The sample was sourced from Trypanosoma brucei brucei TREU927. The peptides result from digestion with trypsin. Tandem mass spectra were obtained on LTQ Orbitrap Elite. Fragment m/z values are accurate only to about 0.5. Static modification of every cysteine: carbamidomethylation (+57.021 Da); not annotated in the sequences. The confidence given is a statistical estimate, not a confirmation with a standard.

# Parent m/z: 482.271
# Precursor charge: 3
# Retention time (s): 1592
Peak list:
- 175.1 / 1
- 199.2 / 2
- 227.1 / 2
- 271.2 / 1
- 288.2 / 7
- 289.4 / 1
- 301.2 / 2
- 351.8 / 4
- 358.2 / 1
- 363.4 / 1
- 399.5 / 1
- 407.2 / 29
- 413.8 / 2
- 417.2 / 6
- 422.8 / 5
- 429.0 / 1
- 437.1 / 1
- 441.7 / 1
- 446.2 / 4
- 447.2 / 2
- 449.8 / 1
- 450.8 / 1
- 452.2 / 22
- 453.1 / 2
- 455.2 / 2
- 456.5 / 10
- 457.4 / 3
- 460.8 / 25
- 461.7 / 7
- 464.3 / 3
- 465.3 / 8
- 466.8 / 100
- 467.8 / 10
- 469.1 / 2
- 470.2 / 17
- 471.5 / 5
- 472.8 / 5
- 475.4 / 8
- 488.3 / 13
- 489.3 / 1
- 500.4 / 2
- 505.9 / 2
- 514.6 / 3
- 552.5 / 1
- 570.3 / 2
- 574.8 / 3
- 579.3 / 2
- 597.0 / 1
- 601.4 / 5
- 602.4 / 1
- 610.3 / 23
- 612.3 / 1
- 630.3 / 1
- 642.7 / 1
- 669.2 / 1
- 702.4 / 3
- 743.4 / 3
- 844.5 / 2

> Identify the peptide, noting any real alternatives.
AAKEETLTLAELR [near certain, 99%]

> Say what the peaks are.
y2 (288.2); y6^2 (351.8); y3 (417.2); b8^2 (422.8); y4-H2O or b9-H2O^2 (470.2); y4 (488.3); y4 13C (489.3); b10-H2O^2 (505.9); b11-H2O^2 (570.3); y5 (601.4); y5 13C (602.4); y6 (702.4); b7 (743.4); b8 (844.5)

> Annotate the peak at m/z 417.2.
m/z 417.2 corresponds to y3, i.e. the last 3 residues (ELR), charge 1+.